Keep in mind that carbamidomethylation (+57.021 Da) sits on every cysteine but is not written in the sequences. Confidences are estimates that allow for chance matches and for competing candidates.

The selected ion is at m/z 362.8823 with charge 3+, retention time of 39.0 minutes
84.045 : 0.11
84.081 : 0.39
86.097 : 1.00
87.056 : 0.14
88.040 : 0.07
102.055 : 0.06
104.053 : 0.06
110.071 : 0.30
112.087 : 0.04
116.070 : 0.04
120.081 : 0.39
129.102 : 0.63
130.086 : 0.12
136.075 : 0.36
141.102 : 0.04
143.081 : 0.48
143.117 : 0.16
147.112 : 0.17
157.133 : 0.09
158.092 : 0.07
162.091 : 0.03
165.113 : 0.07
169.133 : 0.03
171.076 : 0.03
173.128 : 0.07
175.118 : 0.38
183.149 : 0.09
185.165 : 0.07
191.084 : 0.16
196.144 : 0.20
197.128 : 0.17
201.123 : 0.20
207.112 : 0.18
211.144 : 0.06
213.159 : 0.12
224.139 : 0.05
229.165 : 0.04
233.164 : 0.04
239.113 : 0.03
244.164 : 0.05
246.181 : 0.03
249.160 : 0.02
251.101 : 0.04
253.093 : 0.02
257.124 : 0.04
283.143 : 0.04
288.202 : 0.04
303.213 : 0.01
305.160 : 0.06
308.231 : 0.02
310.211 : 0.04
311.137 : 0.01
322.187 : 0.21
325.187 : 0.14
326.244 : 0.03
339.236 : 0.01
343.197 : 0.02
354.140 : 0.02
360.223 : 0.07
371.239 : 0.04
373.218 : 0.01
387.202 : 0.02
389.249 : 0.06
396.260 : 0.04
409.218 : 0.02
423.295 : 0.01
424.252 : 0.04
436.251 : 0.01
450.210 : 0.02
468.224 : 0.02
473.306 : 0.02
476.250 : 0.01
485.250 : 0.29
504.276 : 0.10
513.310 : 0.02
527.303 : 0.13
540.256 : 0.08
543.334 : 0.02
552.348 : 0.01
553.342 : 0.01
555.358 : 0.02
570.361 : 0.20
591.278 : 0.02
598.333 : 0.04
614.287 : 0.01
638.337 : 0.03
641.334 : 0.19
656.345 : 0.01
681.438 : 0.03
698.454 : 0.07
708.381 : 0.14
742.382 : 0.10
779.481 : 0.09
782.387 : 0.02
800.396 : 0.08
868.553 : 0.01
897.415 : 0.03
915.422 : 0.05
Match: SMGIKPINVK
Reliability: secure, 99%
Chemical formula: C48H87N13O13S; Calculated monoisotopic mass: 1085.6267 Da; Precursor mass error: -1.5 ppm; Share of listed intensity explained: 34%; Cleavages seen: 7 of 9; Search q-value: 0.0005; Protein match: Glycine amidinotransferase (A0A3Q0KNU0); Residues: 369-378; Taxon: Schistosoma mansoni; Measured neutral mass: 1085.625 Da; Residues whose order the peaks leave open: S1-M2, G3-I4
Peaks accounted for: 84.081 -> K-NH3 immonium, 86.097 -> L/I immonium, 87.056 -> N immonium, 104.053 -> M immonium, 129.102 -> y(1)-H2O, 130.086 -> y(1)-NH3, 147.112 -> y(1), 191.084 -> a(2), 246.181 -> y(2), 325.187 -> PIN internal, 339.236 -> IKP internal, 343.197 -> y(3)-NH3, 360.223 -> y(3), 396.260 -> GIKP internal, 424.252 -> PINV internal, 473.306 -> y(4), 570.361 -> y(5), 698.454 -> y(6), 868.553 -> y(8)

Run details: Derived from Schistosoma mansoni. Experimental condition: material: male posterior third (back end); time: adult, 45 days after mouse infection; sex: male. The proteins underwent trypsin digestion.